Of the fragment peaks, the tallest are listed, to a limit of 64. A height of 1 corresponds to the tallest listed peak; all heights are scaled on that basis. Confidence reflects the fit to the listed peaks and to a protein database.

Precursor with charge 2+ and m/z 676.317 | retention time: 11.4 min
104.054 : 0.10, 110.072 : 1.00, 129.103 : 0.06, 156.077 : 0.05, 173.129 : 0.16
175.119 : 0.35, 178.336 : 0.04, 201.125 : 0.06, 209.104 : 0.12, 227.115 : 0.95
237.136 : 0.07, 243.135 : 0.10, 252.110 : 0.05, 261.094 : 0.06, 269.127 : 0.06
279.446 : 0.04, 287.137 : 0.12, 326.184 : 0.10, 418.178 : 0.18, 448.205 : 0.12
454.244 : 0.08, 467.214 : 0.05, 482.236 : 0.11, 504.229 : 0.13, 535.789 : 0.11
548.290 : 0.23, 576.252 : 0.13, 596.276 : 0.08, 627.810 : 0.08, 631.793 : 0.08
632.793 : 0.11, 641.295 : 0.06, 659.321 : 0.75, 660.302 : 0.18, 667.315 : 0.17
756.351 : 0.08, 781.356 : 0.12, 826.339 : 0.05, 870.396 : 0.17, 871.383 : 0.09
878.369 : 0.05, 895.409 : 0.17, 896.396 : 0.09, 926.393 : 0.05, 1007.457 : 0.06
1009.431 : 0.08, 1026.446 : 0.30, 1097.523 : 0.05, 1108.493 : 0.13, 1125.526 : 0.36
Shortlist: {"SLGSHNANNMVHA": "99%"}
Molecular formula: C54H86N20O19S
Intensity explained: 65%
Cleavages seen: 11 of 12
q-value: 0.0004
Protein: Small ribosomal subunit protein uS5 (rpsE, A0A1M6G9G6)
Protein positions: 127-139
Precursor neutral mass: 1350.619 Da
Fragment annotation: imm M = 104.054; imm H = 110.072; a2 = 173.129; b2 = 201.125; y2-H2O = 209.104; y2 = 227.115; int(VH) = 237.136; int(HN) = 252.110; y3 = 326.184; b9^2 = 448.205; a5 = 454.244; b5 = 482.236; y9^2 = 504.229; y11^2 = 576.252; b6 = 596.276; b12^2 = 631.793; y12^2 = 632.793; b7 = 667.315; y7 = 756.351; b8 = 781.356; y8 = 870.396; b9-NH3 = 878.369; b9 = 895.409; y9 = 1007.457; b10-NH3 = 1009.431; b10 = 1026.446; a11 = 1097.523; b11-NH3 = 1108.493; b11 = 1125.526

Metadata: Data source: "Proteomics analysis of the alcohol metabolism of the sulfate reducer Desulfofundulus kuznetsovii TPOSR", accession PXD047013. Derived from Desulfofundulus sp. TPOSR. The digest was prepared with trypsin. The instrument was Orbitrap Exploris 480, and the fragmentation method was HCD.